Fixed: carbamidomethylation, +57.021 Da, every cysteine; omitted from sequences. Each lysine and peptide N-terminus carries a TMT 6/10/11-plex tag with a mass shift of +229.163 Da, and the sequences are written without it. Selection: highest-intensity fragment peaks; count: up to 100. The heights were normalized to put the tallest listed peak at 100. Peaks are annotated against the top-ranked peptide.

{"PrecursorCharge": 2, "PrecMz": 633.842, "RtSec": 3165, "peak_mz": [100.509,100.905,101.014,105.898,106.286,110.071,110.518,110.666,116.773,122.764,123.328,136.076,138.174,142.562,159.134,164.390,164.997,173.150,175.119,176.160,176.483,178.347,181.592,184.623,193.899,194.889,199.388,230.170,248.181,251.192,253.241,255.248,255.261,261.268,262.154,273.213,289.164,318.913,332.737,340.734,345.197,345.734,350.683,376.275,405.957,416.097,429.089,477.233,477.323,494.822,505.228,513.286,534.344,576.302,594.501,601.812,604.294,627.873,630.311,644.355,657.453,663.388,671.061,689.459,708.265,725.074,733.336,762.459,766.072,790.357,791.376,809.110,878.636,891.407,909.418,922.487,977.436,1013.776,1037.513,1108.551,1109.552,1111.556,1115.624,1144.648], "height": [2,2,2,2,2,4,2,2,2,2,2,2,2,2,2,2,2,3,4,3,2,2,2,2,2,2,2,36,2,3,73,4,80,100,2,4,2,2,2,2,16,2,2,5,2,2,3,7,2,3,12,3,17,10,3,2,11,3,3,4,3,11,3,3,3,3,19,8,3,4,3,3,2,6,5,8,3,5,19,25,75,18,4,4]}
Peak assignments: y1+ +K at 376.275 | y2+ +T at 477.323 | y3+ +G at 534.344 | y4+ +E at 663.388 | y5+ +V at 762.459 | y6+ +C at 922.487 | b1+ +D at 345.197 | b2+ +C at 505.228 | b3+ +V at 604.294 | b4+ +E at 733.336 | b5+ +G at 790.357 | b6+ +T at 891.407 | a2+ at 477.233 | a3+ at 576.302 | tag ion at 230.170
Best match: DCVEGTK 99%
Molecular formula: C47[13C]8H93N11[15N]2O18S
Theoretical neutral mass: 1265.6691 Da
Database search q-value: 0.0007
Precursor neutral mass: 1265.669 Da
Order not shown by the fragments: none

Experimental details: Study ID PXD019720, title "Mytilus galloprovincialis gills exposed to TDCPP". The sample material stems from Mytilus galloprovincialis. Sample details: run type: fraction series; material: gills; mixed conditions: control, solvent control (acetone) and TDCPP 10 µg/L at 7 and 28 days; extract: high pH reversed-phase peptide fraction; fraction: fraction 1. Protease used: trypsin. Instrument = LTQ Orbitrap Elite.